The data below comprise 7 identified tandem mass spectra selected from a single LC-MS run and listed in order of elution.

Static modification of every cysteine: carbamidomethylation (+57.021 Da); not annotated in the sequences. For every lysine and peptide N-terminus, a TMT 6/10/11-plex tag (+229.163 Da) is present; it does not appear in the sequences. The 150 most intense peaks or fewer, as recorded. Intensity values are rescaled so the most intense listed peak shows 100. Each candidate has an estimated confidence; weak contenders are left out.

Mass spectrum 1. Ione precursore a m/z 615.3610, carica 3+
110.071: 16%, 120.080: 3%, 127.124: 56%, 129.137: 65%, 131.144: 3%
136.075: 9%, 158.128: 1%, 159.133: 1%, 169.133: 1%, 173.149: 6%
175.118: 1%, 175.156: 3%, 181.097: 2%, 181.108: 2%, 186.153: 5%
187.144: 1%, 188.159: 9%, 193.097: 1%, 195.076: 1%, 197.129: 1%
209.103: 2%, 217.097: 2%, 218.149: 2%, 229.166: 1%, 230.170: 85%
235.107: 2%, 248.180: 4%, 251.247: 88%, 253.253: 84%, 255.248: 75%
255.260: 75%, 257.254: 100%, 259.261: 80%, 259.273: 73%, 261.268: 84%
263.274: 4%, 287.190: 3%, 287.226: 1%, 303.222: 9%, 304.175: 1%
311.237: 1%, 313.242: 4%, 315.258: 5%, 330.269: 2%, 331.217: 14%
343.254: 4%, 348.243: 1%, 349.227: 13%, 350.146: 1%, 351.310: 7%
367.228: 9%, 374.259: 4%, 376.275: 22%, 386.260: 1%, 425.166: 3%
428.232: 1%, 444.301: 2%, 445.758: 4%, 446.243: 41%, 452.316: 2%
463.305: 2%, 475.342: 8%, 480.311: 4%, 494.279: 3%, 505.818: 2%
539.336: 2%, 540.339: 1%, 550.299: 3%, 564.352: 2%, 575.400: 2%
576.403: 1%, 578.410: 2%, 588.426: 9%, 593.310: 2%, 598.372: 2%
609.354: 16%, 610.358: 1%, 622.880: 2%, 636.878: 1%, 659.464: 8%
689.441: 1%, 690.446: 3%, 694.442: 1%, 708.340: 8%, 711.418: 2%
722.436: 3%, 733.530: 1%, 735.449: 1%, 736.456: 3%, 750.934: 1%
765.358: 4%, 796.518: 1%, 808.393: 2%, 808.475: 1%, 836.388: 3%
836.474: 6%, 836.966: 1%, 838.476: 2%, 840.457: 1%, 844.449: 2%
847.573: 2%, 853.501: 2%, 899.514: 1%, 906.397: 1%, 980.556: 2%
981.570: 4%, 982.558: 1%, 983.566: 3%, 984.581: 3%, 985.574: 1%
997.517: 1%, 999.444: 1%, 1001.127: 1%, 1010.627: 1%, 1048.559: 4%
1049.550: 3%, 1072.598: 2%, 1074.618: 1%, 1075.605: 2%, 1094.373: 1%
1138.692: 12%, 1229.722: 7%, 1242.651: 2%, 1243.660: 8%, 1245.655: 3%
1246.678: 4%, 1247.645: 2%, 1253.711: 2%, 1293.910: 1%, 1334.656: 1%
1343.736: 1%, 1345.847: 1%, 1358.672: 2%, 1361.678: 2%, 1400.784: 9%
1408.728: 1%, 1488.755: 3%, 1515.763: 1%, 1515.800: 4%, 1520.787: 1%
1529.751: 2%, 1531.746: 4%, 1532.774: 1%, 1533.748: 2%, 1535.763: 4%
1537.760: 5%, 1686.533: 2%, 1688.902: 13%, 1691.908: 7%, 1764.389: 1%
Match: HLEINPDHAIVK (high)
Ions assigned:
y1 376.275
y2 475.342
y3 588.426
y4 659.464
y5 796.518
b1 367.228
b2 480.311
b3 609.354
b4 722.436
b5 836.474
b7 1048.559
b8^2+ 593.310
a2 452.316
a4 694.442
H immonium 110.071
cleaved tag 230.170
tag reporter 127.124
tag reporter 129.137
tag reporter 131.144
b3 13C 610.358

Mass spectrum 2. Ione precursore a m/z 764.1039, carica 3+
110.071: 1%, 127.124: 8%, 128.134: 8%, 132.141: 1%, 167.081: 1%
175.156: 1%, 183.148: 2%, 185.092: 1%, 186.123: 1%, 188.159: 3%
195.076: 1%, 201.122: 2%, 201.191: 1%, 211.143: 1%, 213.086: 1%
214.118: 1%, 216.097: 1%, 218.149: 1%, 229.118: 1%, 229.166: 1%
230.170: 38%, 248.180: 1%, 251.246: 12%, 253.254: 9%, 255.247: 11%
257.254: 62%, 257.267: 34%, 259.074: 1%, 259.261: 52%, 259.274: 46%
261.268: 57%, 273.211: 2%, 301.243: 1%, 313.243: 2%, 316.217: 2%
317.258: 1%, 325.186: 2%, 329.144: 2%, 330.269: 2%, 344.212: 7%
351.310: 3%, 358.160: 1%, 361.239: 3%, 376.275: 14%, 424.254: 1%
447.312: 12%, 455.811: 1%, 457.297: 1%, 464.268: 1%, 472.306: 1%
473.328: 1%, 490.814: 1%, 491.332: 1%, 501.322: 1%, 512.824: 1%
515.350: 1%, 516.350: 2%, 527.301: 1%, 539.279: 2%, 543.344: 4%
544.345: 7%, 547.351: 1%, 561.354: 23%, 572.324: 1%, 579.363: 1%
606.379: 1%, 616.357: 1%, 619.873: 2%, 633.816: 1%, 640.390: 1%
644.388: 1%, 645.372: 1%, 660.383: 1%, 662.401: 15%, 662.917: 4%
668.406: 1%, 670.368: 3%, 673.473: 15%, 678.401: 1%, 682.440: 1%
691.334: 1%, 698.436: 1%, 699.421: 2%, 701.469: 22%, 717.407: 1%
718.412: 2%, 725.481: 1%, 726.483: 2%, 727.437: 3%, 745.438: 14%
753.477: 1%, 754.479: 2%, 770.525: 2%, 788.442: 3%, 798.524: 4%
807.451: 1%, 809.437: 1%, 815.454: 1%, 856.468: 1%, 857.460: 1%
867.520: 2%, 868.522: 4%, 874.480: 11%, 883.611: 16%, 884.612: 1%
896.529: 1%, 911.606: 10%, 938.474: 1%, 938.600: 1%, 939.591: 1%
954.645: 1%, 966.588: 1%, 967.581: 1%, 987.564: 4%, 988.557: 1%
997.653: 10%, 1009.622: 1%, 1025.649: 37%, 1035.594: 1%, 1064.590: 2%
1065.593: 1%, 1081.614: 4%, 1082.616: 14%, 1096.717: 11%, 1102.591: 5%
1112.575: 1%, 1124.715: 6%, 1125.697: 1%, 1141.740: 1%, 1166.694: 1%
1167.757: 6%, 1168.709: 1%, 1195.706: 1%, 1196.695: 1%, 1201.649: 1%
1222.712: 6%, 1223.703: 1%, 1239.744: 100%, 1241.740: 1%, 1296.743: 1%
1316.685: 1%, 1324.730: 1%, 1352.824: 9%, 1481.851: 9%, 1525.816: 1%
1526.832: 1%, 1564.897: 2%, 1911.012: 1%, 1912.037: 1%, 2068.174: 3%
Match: NKPINVDIEM(+15.99)TNAK (very high)
Ions assigned:
y1 376.275
y2 447.312
y3 561.354
y4 662.401
y5 809.437
y6 938.474
b1 344.212
b2 701.469
b3 798.524
b4 911.606
b5 1025.649
b6 1124.715
b7 1239.744
b8 1352.824
y3-H2O 543.344
y4-H2O 644.388
y4-NH3 645.372
y5-CH4SO 745.438
y6-CH4SO 874.480
y7-CH4SO 987.564
y8-CH4SO 1102.591
b7-NH3 1222.712
b8-NH3^2+ 668.406
b10-CH4SO 1564.897
b11-H2O^2+ 856.468
a1 316.217
a2 673.473
a3 770.525
a4 883.611
a5 997.653
a6 1096.717
PIN internal 325.186
NVD internal 329.144
DIE internal 358.160
PINV internal 424.254
PINVD internal 539.279
KPIN internal 682.440
cleaved tag 230.170
tag reporter 127.124
tag reporter 128.134
a4 13C 884.612

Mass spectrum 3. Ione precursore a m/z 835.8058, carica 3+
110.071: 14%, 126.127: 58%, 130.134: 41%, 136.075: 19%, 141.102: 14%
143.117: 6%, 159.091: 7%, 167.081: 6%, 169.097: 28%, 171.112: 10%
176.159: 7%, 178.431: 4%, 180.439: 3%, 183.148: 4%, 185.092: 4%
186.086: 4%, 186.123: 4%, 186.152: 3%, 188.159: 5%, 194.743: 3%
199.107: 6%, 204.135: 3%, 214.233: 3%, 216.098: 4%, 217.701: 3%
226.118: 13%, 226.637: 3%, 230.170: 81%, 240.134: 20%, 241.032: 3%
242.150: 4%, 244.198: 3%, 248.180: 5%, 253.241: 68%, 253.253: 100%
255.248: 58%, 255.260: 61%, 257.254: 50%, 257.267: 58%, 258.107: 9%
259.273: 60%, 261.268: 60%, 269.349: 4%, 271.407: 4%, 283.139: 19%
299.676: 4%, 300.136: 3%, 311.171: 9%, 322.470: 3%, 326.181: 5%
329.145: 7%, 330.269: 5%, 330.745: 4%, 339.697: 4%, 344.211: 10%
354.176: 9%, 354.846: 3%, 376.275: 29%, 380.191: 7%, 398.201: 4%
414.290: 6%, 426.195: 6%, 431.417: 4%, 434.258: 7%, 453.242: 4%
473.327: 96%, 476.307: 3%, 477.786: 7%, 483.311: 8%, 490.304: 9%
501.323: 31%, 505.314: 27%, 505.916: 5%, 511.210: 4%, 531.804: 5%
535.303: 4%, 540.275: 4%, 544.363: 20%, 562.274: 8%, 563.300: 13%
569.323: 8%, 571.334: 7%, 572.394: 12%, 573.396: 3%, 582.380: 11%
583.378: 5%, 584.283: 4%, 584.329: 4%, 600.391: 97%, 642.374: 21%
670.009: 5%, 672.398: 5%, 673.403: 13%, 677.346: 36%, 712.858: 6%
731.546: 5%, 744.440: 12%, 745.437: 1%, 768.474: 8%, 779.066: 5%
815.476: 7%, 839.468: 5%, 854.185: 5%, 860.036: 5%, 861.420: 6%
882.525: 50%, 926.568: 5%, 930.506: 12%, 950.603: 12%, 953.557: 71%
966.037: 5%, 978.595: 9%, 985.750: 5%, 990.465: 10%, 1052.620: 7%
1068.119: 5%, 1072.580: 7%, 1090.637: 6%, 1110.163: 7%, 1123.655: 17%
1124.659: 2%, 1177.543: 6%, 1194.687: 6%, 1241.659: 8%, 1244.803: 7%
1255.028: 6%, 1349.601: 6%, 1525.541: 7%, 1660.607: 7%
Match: LASVPAGGAVAAAPAAADAAEAPK (very high)
Ions assigned:
y1 376.275
y2 473.327
y3 544.363
y4 673.403
y5 744.440
y6 815.476
y7 930.506
y9 1072.580
b2 414.290
b3 501.323
b4 600.391
b6 768.474
b8 882.525
b9 953.557
b10 1052.620
b11 1123.655
b12 1194.687
y10-H2O^2+ 563.300
b3-H2O 483.311
b4-H2O 582.380
a4 572.394
AGG internal 186.086
PAG internal 226.118
AAP internal 240.134
AVA internal 242.150
AAD internal 258.107
PAGG internal 283.139
AAAP internal 311.171
AAAD internal 329.145
PAGGA internal 354.176
PAAAD internal 426.195
PAGGAV internal 453.242
cleaved tag 230.170
tag reporter 126.127
tag reporter 130.134
a4 13C 573.396
b4-H2O 13C 583.378
y5 13C 745.437
b11 13C 1124.659

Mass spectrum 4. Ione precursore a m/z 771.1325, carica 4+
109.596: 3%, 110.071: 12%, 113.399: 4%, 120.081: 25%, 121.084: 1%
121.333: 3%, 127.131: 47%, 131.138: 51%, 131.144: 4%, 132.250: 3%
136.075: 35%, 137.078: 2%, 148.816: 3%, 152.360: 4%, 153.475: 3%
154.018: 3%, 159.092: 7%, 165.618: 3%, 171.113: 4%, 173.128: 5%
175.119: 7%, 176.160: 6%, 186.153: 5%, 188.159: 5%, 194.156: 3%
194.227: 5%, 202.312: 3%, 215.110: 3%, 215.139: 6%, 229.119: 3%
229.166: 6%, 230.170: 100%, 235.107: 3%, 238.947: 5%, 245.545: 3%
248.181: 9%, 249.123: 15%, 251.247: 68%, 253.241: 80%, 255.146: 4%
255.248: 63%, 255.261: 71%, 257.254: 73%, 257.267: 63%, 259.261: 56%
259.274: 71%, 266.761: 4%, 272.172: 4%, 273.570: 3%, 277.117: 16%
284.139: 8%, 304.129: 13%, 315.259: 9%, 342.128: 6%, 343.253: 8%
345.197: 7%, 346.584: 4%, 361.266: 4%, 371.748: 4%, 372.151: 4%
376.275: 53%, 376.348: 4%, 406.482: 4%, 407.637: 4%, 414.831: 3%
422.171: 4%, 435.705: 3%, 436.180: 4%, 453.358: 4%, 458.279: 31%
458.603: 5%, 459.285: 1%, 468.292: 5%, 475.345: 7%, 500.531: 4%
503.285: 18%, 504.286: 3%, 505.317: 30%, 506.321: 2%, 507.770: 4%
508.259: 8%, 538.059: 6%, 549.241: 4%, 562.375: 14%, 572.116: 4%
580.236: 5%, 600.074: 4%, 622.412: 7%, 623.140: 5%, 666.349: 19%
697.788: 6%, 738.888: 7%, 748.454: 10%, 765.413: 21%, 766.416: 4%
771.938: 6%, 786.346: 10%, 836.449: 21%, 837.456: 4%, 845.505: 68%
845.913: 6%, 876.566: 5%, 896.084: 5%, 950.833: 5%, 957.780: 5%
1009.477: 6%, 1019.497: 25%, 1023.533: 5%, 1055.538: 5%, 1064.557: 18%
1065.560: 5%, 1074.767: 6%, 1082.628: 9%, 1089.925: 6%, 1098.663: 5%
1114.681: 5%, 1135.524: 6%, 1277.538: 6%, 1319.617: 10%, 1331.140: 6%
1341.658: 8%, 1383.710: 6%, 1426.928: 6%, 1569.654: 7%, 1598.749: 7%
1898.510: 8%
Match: LCYVALDFEQEM(+15.99)QTAASSSSLEK (high)
Ions assigned:
y1 376.275
y2 505.317
y16^2+ 1009.477
b1 343.253
b2 503.285
b3 666.349
b4 765.413
b5 836.449
b7 1064.557
a1 315.259
F immonium 120.081
Y immonium 136.075
cleaved tag 230.170
tag reporter 127.131
tag reporter 131.138
tag reporter 131.144
F immonium 13C 121.084
Y immonium 13C 137.078
b2 13C 504.286
y2 13C 506.321
b4 13C 766.416
b5 13C 837.456
b7 13C 1065.560

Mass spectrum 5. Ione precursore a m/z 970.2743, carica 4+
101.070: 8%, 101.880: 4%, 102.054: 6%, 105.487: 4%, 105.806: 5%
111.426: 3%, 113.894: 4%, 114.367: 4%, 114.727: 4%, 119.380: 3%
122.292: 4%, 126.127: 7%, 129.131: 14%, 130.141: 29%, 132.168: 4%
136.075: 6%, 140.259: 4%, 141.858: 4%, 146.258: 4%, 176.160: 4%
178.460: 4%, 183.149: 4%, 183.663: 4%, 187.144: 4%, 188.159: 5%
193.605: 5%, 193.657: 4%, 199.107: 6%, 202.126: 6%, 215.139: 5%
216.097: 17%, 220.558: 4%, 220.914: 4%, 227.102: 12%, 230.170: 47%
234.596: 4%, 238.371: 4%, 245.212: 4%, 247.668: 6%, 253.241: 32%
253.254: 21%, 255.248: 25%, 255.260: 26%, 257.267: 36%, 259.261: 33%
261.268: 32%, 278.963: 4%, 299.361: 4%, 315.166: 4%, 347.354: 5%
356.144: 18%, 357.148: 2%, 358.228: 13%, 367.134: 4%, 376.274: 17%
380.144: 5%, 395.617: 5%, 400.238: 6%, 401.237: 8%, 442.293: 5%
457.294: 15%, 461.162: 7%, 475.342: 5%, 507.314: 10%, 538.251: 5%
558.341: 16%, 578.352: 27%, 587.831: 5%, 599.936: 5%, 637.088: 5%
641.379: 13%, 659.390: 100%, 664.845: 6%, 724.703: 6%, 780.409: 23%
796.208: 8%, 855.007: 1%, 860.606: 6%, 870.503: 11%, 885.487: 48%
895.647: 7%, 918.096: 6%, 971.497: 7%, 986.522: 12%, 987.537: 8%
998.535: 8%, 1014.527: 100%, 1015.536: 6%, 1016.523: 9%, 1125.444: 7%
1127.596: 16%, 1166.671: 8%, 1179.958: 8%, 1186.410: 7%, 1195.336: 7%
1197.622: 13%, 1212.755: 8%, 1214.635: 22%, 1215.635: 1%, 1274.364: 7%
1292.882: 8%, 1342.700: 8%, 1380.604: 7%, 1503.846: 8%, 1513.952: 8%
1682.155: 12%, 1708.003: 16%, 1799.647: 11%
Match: QVTTPEEISQVATISANGDKTVGSLISDAMK (high)
Ions assigned:
y1 376.274
y2 507.314
y3 578.352
y5 780.409
y12 1708.003
y25^3+ 998.535
b1 358.228
b2 457.294
b3 558.341
b4 659.390
b6 885.487
b7 1014.527
b9 1214.635
b10 1342.700
b4-H2O 641.379
b9-NH3 1197.622
SQV internal 315.166
PEE internal 356.144
SLIS internal 401.237
Q immonium 101.070
E immonium 102.054
cleaved tag 230.170
tag reporter 126.127
tag reporter 129.131
tag reporter 130.141
PEE internal 13C 357.148
b7 13C 1015.536
b9 13C 1215.635

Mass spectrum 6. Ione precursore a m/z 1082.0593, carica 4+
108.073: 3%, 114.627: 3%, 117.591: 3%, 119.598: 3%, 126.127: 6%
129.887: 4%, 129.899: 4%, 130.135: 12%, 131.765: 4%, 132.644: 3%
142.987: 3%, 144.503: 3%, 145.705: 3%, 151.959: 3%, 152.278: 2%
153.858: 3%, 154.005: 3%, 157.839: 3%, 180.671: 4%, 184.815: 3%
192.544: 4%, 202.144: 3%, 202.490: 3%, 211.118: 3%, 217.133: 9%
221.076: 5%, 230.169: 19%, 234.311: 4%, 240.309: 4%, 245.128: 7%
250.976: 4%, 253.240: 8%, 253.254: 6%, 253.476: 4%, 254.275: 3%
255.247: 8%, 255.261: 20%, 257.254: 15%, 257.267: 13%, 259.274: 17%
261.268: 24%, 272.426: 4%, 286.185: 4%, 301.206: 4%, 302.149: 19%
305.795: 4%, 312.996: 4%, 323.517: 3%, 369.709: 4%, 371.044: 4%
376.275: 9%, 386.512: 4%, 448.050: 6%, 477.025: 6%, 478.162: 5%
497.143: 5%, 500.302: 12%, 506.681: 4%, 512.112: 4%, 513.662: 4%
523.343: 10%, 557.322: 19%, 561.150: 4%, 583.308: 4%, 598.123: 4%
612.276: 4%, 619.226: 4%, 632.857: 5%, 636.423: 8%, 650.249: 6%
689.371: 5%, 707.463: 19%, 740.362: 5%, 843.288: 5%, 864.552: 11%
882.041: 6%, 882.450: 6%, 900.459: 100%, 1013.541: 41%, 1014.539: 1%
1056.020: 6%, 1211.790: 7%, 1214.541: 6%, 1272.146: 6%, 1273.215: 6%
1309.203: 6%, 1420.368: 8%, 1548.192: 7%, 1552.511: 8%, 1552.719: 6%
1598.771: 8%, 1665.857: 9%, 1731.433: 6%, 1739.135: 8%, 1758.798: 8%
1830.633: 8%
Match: AAQGIDDIPFGITSNTDIFKEYEM(+15.99)ESDGVALFK (high)
Ions assigned:
y1 376.275
y2 523.343
y3 636.423
y4 707.463
b1 301.206
b3 500.302
b4 557.322
b7 900.459
b8 1013.541
b7-H2O 882.450
PFG internal 302.149
cleaved tag 230.169
tag reporter 126.127
tag reporter 130.135
b8 13C 1014.539

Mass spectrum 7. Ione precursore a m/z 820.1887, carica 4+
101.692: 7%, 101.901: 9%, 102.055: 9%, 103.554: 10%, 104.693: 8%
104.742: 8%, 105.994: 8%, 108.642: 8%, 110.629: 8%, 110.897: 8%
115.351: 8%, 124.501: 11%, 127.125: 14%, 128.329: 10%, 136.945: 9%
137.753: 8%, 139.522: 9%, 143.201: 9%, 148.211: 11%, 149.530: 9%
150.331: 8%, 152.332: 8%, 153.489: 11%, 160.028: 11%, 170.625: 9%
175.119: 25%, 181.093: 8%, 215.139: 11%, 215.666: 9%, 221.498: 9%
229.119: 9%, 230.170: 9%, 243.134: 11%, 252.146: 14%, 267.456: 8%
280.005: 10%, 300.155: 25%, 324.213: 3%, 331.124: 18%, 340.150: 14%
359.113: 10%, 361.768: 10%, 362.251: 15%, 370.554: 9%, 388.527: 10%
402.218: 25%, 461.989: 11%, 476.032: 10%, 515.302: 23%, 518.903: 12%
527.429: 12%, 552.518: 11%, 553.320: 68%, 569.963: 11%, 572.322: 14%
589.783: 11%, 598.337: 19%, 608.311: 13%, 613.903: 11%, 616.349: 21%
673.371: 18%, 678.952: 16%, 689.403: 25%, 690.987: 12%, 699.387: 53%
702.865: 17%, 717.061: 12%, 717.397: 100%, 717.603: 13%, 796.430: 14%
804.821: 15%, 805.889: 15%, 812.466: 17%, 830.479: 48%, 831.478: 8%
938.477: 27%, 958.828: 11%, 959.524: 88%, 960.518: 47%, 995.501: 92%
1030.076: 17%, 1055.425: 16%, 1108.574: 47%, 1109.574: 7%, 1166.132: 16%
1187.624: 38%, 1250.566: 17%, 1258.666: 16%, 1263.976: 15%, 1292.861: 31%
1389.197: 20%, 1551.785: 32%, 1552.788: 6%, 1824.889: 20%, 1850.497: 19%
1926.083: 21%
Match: GDITTLEIDAIVNAANESLLGGGGVDGAIHR (high)
Ions assigned:
y1 175.119
y5 553.320
y10 938.477
y11 995.501
y12 1108.574
y16 1551.785
b2 402.218
b3 515.302
b4 616.349
b5 717.397
b6 830.479
b7 959.524
b9 1187.624
b10 1258.666
b4-H2O 598.337
b5-H2O 699.387
b6-H2O 812.466
a5 689.403
IT internal 215.139
DI internal 229.119
LE internal 243.134
IDA internal 300.155
NES internal 331.124
E immonium 102.055
cleaved tag 230.170
tag reporter 127.125
b6 13C 831.478
y12 13C 1109.574
y16 13C 1552.788

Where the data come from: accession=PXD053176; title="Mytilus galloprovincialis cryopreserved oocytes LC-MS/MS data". Species of origin: Mytilus galloprovincialis. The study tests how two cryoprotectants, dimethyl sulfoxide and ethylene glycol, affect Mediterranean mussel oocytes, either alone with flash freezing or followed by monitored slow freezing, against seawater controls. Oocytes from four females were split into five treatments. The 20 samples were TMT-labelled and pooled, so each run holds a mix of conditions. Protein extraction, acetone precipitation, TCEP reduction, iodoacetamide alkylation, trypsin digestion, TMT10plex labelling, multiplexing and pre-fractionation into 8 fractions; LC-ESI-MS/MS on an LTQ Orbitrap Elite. Recorded for this sample: material: oocytes; multiplexed conditions: seawater control, DMSO 1.5 M, ethylene glycol 1.5 M, each cryoprotectant with flash freezing or monitored slow freezing; fraction: 5. The sample was digested using trypsin. The measurements were made on LTQ Orbitrap Elite.